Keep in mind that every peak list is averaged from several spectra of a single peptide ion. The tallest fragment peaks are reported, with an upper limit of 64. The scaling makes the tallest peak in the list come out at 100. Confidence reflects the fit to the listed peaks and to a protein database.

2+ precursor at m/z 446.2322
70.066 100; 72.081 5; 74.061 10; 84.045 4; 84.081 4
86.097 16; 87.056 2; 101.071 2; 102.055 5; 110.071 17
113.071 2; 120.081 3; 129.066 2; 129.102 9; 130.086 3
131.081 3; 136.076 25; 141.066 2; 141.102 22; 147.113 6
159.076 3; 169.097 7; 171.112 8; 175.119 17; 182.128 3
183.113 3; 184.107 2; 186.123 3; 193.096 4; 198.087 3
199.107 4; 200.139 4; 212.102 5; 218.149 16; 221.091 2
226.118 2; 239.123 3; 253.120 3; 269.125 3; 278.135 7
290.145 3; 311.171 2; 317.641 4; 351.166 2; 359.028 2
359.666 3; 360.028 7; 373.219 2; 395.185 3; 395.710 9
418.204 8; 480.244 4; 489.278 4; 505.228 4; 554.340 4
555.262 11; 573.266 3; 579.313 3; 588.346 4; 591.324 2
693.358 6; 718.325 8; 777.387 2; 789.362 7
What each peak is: 147.113 y(1) | 218.149 y(2) | 480.244 y(4) | 579.313 y(5) | 693.358 y(6) | 395.710 y(7)^2+ | 199.107 b(2) | 129.102 y(1)-H2O | 130.086 y(1)-NH3 | 200.139 y(2)-H2O | 74.061 a(1) | 171.112 a(2) | 311.171 internal-PNV | 573.266 internal-PNVFD | 70.066 imm. P | 72.081 imm. V | 84.081 imm. K-NH3 | 87.056 imm. N | 120.081 imm. F
Match: TPNVFDAK (99%)
Source protein: Phosphoserine aminotransferase (serC, P23721)

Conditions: The sample material stems from Escherichia coli. The method of fragmentation was HCD.